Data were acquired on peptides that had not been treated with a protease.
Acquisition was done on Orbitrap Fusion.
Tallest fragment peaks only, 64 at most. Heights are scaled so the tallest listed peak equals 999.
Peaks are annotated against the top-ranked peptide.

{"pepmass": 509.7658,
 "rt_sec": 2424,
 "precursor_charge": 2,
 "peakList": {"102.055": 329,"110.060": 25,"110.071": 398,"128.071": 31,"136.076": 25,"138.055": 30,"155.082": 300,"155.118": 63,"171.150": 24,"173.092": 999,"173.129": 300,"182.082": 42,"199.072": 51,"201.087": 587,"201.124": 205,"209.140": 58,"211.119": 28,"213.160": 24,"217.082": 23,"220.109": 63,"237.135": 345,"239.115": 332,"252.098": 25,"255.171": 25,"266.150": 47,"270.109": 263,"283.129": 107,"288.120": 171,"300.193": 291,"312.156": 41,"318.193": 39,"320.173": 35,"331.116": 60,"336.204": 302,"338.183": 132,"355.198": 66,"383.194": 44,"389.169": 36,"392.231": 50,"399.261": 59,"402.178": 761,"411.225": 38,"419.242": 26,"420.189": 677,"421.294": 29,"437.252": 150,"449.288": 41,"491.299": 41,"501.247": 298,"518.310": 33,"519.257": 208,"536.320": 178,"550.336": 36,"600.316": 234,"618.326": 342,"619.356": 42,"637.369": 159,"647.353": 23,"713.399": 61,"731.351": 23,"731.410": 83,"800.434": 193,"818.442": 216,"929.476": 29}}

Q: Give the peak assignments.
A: imm(E) (102.055) | imm(H) (110.071) | imm(Y) (136.076) | a2 (173.092) | int(SI-CO) (173.129) | y1 (182.082) | int(ES-H2O) (199.072) | b2 (201.087) | int(SI) (201.124) | int(VH-CO) (209.140) | int(HT-CO) (211.119) | int(IV) (213.160) | int(ES) (217.082) | int(VH) (237.135) | int(HT) (239.115) | b3-H2O (270.109) | y2 (283.129) | b3 (288.120) | int(SIV) (300.193) | int(VHT-H2O) (320.173) | int(VVH) (336.204) | int(VHT) (338.183) | b4-H2O (383.194) | int(SIVV) (399.261) | y3-H2O (402.178) | y3 (420.189) | int(VVHT) (437.252) | int(IVVH) (449.288) | prec-NH3^2 (501.247) | y4 (519.257) | y5-H2O (600.316) | y5 (618.326) | y6-H2O (713.399) | y6 (731.410) | y7-H2O (800.434) | y7 (818.442) | y8-H2O (929.476)

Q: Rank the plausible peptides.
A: AESIVVHTY
Match probability: 99%

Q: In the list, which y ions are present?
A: y1, y2, y3, y4, y5, y6 and y7.

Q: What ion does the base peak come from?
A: That's a2 at m/z 173.092, in other words the first 2 residues (AE), charge 1+, minus CO.

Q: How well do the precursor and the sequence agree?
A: The m/z should be 509.7638 in theory, so the error is +3.9 ppm.

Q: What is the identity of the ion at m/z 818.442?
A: m/z 818.442, ion y7, the last 7 residues (SIVVHTY), charge 1+.